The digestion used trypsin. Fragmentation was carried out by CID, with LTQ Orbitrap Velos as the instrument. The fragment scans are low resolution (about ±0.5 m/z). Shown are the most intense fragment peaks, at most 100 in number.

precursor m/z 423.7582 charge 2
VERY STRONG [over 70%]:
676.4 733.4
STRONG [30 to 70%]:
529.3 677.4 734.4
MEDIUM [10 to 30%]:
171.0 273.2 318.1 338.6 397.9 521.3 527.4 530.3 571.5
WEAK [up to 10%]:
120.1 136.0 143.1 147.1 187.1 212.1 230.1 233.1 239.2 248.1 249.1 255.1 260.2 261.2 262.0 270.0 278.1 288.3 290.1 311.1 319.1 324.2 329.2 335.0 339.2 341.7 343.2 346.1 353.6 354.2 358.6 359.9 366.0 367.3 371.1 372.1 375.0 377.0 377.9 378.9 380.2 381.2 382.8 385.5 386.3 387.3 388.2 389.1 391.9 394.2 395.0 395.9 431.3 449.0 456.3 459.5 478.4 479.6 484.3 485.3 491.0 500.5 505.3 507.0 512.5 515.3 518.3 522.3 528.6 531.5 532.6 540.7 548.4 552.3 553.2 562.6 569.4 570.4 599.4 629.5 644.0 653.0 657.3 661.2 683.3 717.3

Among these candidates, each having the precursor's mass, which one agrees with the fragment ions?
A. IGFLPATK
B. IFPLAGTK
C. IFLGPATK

A, IGFLPATK. Matched fragment ions of the b and y series: 12 for A, 7 for B and 9 for C.

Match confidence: 0.99
Fragment assignments:
ion	m/z
imm F	120.1
y1	147.1
b2	171.0
y2	248.1
b3	318.1
y6 2+	338.6
b4	431.3
y5	529.3
y5 M+1	530.3
y6	676.4
y6 M+1	677.4
y7	733.4
y7 M+1	734.4